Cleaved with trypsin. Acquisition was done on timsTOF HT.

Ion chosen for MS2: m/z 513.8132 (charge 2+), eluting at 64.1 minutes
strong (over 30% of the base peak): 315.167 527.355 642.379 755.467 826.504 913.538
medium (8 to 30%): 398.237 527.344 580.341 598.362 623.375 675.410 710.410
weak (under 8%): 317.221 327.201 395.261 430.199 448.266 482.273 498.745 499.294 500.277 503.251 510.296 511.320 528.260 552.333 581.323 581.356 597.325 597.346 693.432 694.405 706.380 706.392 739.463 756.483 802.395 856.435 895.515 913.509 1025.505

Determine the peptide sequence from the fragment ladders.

Precursor m/z = 513.8132, charge = 2+, neutral mass = 1025.612 Da.

y series from the C-terminal end, starting value H2O + H+ (19.018):
y? 317.221: +298.203 = a stretch of undetermined residues
y? 527.355: +210.134 = possibly L/I + P (order not shown)
y? 642.379: +115.024 = D
y? 755.467: +113.088 = L/I
y? 826.504: +71.037 = A
y? 913.538: +87.034 = S
What remains between the final y ion and the whole peptide (MH+)? 113.08 = L/I

b ladder, read from the N-terminal end, beginning with a proton (1.007):
b? 500.277: +499.270 = a stretch of undetermined residues
b? 597.325: +97.048 = P
b? 710.410: +113.085 = L/I
Step from the last b ion to MH+ less water: 298.20 = a stretch of undetermined residues

Sequence with mass gaps: LSALDPL{298.203}. Read L as L or I.

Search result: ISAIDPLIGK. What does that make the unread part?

IGK weighs 298.200, for the gap of 298.203.
Whole peptide: calculated 1025.612 Da, measured 1025.612.

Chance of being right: 99%
What each peak is:
mz,ion
317.22,y3
448.27,y9-H2O++
500.28,b5
527.36,y5
597.33,b6
642.38,y6
710.41,b7
755.47,y7
826.50,y8
913.54,y9